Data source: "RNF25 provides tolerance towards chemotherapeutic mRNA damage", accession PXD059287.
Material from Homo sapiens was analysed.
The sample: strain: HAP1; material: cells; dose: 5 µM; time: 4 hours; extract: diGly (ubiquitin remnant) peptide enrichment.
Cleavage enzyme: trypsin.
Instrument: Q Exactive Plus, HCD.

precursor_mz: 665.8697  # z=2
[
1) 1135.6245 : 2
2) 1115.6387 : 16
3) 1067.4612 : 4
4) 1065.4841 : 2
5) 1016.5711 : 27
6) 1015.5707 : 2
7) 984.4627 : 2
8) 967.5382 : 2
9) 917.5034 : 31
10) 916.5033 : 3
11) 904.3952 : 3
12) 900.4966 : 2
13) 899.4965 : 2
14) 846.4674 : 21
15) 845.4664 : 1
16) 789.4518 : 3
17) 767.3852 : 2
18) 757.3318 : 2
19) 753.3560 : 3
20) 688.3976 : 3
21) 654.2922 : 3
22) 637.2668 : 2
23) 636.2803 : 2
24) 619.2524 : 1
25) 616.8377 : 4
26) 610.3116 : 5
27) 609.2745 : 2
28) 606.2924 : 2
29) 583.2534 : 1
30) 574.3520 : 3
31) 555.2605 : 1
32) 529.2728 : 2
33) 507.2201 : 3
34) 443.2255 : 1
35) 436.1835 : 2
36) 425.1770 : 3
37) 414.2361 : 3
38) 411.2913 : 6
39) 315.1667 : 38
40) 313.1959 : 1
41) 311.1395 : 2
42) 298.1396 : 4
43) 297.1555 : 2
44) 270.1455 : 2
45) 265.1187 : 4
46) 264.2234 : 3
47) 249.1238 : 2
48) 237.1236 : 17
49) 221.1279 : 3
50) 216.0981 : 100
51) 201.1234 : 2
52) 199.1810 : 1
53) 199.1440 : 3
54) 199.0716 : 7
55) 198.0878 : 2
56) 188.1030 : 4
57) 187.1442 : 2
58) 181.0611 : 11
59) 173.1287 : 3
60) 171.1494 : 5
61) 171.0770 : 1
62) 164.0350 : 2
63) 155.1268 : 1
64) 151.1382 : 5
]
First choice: SQVVAGTNYFIK(+4.03) (99%)
PTMs: a SILAC label on K12
Molecular formula: C61H91[2H]4N15O18
Calculated mass: 1329.7231 Da
Precursor mass error: +1.3 ppm
Matched intensity: 72%
Bond coverage: 10 of 11
Protein match: Cystatin-B (CSTB, P04080)
Protein positions: 45-56
Organism: Homo sapiens
Peak labels:
- y1, 151.1382
- internal-VV-CO, 171.1494
- a2, 188.1030
- b2-H2O, 198.0878
- b2-NH3, 199.0716
- internal-VV, 199.1440
- b2, 216.0981
- y2, 264.2234
- b3-H2O, 297.1555
- b3-NH3, 298.1396
- internal-YF, 311.1395
- b3, 315.1667
- y3, 411.2913
- b4, 414.2361
- internal-GTNY, 436.1835
- y4, 574.3520
- y5, 688.3976
- y6, 789.4518
- y7, 846.4674
- y8-H2O, 899.4965
- y8-H2O 13C, 900.4966
- y8, 917.5034
- y9, 1016.5711
- y10, 1115.6387